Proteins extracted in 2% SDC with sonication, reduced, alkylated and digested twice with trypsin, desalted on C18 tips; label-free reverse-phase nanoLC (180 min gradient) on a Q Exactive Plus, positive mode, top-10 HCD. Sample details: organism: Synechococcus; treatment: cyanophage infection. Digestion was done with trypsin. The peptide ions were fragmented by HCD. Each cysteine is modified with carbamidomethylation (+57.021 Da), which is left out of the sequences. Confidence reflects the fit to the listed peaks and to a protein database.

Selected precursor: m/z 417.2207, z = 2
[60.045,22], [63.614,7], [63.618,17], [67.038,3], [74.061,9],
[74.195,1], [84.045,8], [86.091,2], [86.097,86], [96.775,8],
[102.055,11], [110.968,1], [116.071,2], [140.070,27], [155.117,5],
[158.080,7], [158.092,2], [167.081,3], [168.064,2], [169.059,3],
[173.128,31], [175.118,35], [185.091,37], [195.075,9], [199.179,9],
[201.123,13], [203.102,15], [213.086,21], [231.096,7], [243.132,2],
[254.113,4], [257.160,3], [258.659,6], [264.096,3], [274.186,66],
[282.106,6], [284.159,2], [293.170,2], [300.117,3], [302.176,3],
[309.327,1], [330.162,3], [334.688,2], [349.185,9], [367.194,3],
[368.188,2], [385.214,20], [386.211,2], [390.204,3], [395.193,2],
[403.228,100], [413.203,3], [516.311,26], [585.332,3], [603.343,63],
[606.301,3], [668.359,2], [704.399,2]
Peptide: ETSLEVR
Chance of being right: 99%
Chemical formula: C34H60N10O14
Precursor error: -2.6 ppm
Matched intensity: 75%
Cleavages seen: 5 of 6
Neutral mass: 832.427 Da
Order not fixed by the main ion series: E1-T2
Fragment annotation:
y3+	403.228
immonium L/I	86.097
y2+	274.186
y5+	603.343
y1+	175.118
int(SL-CO)	173.128
y4+	516.311
immonium S	60.045
b2-H2O+	213.086
y3-H2O+	385.214
a2+	203.102
int(SL)	201.123
a1+	102.055
immonium T	74.061
immonium E-H2O	84.045
b2+	231.096
y4++	258.659
y5-H2O+	585.332
b3-H2O+	300.117
y2-NH3+	257.160
int(SLE)	330.162
b4-H2O+	413.203
y5++	302.176
y1-NH3+	158.092
y5-H2O++	293.170
int(LE)	243.132